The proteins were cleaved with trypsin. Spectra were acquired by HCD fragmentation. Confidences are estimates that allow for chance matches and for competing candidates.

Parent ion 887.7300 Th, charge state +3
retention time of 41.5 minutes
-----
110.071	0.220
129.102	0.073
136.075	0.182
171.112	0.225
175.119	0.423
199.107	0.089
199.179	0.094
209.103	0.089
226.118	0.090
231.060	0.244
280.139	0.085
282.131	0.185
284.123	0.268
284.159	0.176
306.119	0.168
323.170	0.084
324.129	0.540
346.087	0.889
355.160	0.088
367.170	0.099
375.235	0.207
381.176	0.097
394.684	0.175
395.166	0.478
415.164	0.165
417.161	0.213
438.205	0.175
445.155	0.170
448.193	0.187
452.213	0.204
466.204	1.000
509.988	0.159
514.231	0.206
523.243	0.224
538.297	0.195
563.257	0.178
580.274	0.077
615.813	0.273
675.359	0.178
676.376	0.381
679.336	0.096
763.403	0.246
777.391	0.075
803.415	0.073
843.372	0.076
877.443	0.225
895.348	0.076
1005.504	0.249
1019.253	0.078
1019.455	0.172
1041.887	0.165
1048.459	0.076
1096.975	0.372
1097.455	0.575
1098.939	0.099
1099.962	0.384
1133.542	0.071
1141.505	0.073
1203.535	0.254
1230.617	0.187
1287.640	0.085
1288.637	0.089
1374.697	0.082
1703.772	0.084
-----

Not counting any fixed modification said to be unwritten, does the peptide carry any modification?
None.

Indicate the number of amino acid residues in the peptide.
A total of 25 residues.

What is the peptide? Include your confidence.
DDDVPADMVAEESGPGAQNSPYQLR
Match confidence: 0.99

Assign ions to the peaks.
m/z 136.075: immonium Y
m/z 175.119: y1
m/z 226.118: internal PGA
m/z 231.060: b2
m/z 284.123: internal PAD
m/z 346.087: b3
m/z 415.164: internal PADM
m/z 417.161: a4
m/z 445.155: b4
m/z 514.231: internal PADMV
m/z 615.813: y11++
m/z 676.376: y5
m/z 763.403: y6
m/z 877.443: y7
m/z 1005.504: y8
m/z 1230.617: y11
m/z 1287.640: y12
m/z 1288.637: y12 isotope

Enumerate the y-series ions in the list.
y1, y5, y6, y7, y8, y11 and y12.

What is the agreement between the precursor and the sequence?
The theoretical value, m/z 887.7293, yields a relative error of +0.8 ppm.

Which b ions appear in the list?
b2, b3 and b4.

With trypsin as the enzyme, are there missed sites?
None present.